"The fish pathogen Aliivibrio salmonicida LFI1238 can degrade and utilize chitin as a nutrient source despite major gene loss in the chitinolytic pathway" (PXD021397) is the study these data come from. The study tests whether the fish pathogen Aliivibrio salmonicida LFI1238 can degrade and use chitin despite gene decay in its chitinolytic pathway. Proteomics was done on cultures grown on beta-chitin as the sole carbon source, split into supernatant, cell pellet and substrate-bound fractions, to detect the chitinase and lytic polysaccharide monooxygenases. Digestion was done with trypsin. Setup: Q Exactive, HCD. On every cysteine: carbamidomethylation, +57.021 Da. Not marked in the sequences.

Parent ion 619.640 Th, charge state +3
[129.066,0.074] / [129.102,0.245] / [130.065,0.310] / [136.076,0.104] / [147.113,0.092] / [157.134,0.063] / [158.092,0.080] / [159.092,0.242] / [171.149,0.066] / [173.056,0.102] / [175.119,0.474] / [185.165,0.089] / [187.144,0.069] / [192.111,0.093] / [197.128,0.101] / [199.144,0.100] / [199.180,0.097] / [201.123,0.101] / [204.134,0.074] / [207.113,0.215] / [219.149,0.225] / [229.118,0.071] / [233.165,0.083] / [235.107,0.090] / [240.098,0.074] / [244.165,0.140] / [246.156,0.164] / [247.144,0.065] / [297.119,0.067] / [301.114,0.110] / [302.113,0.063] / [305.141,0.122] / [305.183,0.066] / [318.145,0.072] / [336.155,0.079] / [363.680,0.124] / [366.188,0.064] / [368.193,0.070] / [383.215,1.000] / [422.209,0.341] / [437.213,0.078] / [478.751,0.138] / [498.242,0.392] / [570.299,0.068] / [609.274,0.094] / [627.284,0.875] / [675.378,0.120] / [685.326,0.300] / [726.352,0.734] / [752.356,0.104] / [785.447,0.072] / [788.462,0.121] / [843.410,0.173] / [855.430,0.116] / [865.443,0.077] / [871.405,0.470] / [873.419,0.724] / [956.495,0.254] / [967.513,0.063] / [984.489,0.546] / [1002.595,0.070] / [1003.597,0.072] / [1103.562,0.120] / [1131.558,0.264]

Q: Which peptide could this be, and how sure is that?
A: GDQIRDWLFVEDHAR 0.99

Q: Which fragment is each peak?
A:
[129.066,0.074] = ? / [129.102,0.245] = ? / [130.065,0.310] = ? / [136.076,0.104] = ? / [147.113,0.092] = ? / [157.134,0.063] = ? / [158.092,0.080] = y1-NH3 / [159.092,0.242] = imm(W) / [171.149,0.066] = ? / [173.056,0.102] = b2 / [175.119,0.474] = y1 / [185.165,0.089] = ? / [187.144,0.069] = ? / [192.111,0.093] = y3++ / [197.128,0.101] = ? / [199.144,0.100] = ? / [199.180,0.097] = ? / [201.123,0.101] = int VE-CO / [204.134,0.074] = ? / [207.113,0.215] = ? / [219.149,0.225] = int FV-CO / [229.118,0.071] = int VE / [233.165,0.083] = ? / [235.107,0.090] = ? / [240.098,0.074] = ? / [244.165,0.140] = ? / [246.156,0.164] = y2 / [247.144,0.065] = int FV / [297.119,0.067] = ? / [301.114,0.110] = b3 / [302.113,0.063] = int DW / [305.141,0.122] = y5-H2O++ / [305.183,0.066] = ? / [318.145,0.072] = ? / [336.155,0.079] = ? / [363.680,0.124] = y6++ / [366.188,0.064] = y3-NH3 / [368.193,0.070] = ? / [383.215,1.000] = y3 / [422.209,0.341] = ? / [437.213,0.078] = y7++ / [478.751,0.138] = ? / [498.242,0.392] = y4 / [570.299,0.068] = b5 / [609.274,0.094] = y5-H2O / [627.284,0.875] = y5 / [675.378,0.120] = ? / [685.326,0.300] = b6 / [726.352,0.734] = y6 / [752.356,0.104] = ? / [785.447,0.072] = ? / [788.462,0.121] = ? / [843.410,0.173] = a7 / [855.430,0.116] = ? / [865.443,0.077] = ? / [871.405,0.470] = b7 / [873.419,0.724] = y7 / [956.495,0.254] = a8 / [967.513,0.063] = ? / [984.489,0.546] = b8 / [1002.595,0.070] = ? / [1003.597,0.072] = ? / [1103.562,0.120] = a9 / [1131.558,0.264] = b9